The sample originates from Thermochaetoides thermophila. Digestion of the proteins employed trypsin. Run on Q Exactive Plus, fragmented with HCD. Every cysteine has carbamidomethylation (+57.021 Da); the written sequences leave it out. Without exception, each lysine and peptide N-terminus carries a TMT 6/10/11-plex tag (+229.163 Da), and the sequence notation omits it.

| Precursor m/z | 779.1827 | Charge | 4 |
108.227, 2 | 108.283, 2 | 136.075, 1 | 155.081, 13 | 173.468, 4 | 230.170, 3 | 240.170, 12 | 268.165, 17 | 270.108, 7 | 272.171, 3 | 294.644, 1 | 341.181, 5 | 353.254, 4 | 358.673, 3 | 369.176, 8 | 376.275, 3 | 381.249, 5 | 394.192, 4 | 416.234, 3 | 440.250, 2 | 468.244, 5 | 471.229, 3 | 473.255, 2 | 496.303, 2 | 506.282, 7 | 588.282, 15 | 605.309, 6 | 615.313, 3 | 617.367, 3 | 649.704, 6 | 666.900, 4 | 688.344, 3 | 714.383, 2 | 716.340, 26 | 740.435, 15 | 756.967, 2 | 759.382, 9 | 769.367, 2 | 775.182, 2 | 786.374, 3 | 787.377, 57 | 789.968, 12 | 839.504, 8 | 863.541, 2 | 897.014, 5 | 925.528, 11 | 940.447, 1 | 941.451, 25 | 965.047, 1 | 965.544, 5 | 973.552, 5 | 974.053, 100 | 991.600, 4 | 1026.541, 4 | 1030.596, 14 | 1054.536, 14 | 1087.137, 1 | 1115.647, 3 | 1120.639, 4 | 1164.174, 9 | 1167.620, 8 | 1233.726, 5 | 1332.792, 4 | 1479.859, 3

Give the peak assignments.
974.053 is y15²⁺, 787.377 is b6, 716.340 is b5, 941.451 is b8, 268.165 is internal PGI, 588.282 is b4, 740.435 is y10²⁺, 1054.536 is b9, 1030.596 is y16²⁺, 155.081 is internal PG, 789.968 is y11²⁺, 925.528 is y14²⁺, 1164.174 is y19²⁺, 759.382 is a6, 369.176 is internal PGDV, 839.504 is y12²⁺, 1167.620 is b10, 270.108 is internal PGD, 506.282 is y4, 649.704 is y15³⁺, 965.544 is y15-NH3²⁺, 1233.726 is y8, 897.014 is y13²⁺, 468.244 is internal PGDVV, 381.249 is internal PGIL, 1120.639 is y7, 1026.541 is a9, 991.600 is y6, 1332.792 is y9, 666.900 is y9²⁺, 1479.859 is y10, 272.171 is y2, 230.170 is whole tag, 1115.647 is y18²⁺, 617.367 is y8²⁺, 615.313 is internal PGDVVF, 416.234 is b2, 688.344 is a5, 473.255 is b3, 496.303 is y6²⁺, 863.541 is y5, 769.367 is b6-H2O, 1087.137 is y17²⁺, 965.047 is y15-H2O²⁺

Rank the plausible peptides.
GEGDQAPGILPGDVVFVIEQKPHPR
Est. probability: 99%

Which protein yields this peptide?
Mitochondrial protein import protein mas5-like protein (CTHT_0067190, G0SGQ5, Chaetomium thermophilum), residues 242 to 266.

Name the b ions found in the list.
b2, b3, b4, b5, b6, b8, b9 and b10.